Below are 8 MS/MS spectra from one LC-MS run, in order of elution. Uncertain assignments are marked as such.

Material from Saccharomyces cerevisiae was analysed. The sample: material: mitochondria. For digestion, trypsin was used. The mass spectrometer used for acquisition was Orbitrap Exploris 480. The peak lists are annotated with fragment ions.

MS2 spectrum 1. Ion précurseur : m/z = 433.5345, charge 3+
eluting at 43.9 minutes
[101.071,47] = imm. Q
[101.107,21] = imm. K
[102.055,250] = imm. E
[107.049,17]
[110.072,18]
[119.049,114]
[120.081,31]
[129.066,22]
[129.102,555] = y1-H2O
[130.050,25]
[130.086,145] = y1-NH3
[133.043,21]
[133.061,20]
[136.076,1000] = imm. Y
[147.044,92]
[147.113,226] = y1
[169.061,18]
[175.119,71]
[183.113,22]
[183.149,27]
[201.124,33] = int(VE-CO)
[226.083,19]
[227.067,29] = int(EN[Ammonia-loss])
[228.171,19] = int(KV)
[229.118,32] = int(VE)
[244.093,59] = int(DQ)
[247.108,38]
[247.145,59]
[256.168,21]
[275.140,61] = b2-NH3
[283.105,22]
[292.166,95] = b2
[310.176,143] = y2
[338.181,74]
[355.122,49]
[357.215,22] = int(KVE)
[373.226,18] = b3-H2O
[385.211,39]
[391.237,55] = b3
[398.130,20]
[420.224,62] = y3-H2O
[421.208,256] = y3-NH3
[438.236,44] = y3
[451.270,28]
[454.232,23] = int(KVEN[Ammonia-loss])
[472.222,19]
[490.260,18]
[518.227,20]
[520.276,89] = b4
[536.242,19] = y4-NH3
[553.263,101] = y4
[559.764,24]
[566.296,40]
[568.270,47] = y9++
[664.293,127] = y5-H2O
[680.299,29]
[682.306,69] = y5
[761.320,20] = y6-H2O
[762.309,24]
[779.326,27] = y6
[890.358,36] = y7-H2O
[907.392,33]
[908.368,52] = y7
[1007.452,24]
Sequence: YKVEN[Ammonia-loss]EDQYK
Conf.: 0.75

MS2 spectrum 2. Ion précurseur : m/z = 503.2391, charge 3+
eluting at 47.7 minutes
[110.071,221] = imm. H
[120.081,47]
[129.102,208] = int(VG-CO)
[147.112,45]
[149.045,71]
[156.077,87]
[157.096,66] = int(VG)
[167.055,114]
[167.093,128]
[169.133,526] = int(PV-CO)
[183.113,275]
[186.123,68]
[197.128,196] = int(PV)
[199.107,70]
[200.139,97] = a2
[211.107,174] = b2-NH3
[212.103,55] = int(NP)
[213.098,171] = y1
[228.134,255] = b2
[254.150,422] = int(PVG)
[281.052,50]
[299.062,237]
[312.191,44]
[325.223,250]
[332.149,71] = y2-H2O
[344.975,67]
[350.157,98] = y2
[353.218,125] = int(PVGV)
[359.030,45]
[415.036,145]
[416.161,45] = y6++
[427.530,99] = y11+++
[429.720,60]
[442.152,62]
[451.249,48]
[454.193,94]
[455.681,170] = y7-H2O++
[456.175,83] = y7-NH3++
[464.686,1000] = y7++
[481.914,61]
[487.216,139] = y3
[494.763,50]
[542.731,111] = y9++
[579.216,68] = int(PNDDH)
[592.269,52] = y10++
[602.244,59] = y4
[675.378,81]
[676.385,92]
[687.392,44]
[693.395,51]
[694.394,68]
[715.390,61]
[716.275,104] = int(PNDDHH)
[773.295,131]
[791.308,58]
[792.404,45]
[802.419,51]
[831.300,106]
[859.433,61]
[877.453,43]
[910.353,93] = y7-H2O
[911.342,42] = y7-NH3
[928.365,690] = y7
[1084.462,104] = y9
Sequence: LNPVGVPNDDHHH[Carbamidomethyl]
Conf.: 0.65
Other possibilities: LNPVGVPNDDHH[Carbamidomethyl]H, 0.10
Same sequence; the site is what is uncertain.

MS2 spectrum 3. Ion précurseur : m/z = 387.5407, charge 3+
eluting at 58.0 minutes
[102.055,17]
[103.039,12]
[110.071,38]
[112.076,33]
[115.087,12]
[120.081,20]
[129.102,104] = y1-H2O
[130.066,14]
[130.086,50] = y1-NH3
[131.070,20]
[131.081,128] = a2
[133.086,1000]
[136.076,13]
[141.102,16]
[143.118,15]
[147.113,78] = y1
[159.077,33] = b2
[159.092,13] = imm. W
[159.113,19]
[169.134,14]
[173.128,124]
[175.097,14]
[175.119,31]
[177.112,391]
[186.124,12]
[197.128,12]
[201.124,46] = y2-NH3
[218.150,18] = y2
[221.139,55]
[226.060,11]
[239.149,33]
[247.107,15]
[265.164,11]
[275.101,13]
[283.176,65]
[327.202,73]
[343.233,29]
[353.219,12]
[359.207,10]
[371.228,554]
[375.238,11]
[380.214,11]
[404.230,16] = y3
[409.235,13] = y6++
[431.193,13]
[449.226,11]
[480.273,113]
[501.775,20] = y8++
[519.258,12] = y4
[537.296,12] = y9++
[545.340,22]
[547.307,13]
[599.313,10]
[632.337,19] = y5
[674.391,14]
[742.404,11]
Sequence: SAANK[Carbamidomethyl]LDWAK
Conf.: 0.40

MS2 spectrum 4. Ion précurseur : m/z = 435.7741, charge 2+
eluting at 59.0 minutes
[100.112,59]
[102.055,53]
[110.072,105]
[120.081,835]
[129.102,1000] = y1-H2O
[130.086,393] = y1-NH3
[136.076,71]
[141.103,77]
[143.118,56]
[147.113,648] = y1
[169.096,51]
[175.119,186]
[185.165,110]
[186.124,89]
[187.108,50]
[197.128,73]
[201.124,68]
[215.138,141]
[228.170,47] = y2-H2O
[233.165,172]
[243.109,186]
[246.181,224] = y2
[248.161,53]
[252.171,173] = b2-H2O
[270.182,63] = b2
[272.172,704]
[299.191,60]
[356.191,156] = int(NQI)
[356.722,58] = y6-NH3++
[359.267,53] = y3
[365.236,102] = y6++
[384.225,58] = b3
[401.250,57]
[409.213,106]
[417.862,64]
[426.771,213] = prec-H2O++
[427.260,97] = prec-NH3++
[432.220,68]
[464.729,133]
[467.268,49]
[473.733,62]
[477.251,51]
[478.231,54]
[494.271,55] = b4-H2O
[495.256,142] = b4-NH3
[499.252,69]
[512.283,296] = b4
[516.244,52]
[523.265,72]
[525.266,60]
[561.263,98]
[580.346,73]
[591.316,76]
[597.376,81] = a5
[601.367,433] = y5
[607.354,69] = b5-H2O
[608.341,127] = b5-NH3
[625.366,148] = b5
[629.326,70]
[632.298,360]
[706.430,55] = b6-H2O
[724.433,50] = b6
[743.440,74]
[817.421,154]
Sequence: [Formyl]-LKNQIVK
Conf.: 0.85
Precursor mass error: +0.2 ppm

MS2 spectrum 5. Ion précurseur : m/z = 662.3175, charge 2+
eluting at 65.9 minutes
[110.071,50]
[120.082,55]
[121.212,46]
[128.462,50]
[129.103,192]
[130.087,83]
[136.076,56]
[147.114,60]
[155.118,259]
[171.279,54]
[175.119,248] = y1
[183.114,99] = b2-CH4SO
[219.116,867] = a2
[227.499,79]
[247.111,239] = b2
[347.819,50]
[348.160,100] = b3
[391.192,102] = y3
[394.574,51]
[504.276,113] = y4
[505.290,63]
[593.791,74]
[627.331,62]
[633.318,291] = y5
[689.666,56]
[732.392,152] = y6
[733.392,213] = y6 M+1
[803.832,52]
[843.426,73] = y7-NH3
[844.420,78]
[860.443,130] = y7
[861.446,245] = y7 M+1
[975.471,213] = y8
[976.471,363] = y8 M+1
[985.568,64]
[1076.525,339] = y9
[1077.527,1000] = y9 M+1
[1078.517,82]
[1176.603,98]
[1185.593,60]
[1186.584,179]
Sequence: M[Oxidation]VTDQVELTDR as its M+1 isotope
Conf.: 0.99

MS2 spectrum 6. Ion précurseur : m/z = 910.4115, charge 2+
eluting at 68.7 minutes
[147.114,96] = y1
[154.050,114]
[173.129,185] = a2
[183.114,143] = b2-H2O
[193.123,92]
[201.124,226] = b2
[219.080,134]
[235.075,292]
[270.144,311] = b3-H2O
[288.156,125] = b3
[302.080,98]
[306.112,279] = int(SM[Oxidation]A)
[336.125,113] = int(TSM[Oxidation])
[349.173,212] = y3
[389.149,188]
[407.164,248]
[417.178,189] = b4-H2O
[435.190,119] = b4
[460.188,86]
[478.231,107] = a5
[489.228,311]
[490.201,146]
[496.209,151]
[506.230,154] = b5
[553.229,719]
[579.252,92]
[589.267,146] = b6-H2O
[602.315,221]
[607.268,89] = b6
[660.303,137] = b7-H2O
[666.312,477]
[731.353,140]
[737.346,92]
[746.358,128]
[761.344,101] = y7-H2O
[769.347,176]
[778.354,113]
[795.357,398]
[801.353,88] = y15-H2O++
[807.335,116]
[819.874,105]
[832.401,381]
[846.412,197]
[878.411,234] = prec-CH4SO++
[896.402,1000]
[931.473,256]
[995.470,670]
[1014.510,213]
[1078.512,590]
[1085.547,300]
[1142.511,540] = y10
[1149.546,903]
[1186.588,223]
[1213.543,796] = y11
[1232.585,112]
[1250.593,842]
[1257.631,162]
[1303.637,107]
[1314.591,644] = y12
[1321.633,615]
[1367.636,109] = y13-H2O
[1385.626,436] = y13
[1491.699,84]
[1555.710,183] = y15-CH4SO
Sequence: VTSM[Oxidation]ATAM[Dioxidation]VTELGMSDK
Conf.: 0.45
Other possibilities: VTSM[Oxidation]ATAMVTELGM[Dioxidation]SDK, 0.40
Same sequence; the site is what is uncertain.

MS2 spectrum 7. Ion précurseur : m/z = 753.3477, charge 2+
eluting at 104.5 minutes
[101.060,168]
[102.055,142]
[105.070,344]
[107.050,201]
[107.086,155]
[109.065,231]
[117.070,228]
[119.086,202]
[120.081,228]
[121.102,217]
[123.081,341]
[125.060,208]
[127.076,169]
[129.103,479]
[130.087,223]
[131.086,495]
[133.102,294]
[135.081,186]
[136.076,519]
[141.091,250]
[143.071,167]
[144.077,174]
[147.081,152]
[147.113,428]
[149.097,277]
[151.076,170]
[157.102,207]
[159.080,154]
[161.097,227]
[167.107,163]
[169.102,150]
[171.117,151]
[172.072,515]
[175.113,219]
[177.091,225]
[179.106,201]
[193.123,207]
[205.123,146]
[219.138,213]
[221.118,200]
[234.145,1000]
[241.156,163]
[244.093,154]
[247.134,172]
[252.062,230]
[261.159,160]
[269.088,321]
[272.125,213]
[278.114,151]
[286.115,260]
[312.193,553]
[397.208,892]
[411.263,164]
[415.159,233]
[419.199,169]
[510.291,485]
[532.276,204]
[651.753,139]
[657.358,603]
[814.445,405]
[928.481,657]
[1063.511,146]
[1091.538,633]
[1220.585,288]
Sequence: no reliable match

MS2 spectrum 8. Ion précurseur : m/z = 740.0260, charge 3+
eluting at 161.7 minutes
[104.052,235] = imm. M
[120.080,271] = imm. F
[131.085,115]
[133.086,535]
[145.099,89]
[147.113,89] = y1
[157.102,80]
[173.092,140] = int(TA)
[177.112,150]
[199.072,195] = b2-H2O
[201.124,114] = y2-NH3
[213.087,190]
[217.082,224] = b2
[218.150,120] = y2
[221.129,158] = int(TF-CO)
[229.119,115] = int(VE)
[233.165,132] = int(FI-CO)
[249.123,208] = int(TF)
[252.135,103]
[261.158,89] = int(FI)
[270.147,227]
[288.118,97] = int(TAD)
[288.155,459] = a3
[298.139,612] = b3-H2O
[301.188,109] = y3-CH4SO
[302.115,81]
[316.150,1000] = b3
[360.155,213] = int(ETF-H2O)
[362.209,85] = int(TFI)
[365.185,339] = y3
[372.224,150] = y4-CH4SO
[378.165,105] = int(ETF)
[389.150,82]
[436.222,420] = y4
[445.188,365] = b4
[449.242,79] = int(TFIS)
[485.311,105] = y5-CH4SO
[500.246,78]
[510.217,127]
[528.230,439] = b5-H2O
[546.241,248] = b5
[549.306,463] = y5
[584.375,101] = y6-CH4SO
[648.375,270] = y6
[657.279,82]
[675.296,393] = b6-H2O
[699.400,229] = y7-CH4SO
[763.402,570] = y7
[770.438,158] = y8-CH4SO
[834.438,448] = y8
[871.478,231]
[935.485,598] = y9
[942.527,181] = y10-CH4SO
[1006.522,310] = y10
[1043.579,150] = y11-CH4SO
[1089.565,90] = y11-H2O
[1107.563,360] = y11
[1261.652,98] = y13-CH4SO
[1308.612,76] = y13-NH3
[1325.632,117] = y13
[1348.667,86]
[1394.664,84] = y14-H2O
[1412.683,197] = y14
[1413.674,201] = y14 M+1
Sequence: [Formyl]-STVETFISSMTATADVLAM[Oxidation]AK
Conf.: 0.85
Precursor mass error: +0.8 ppm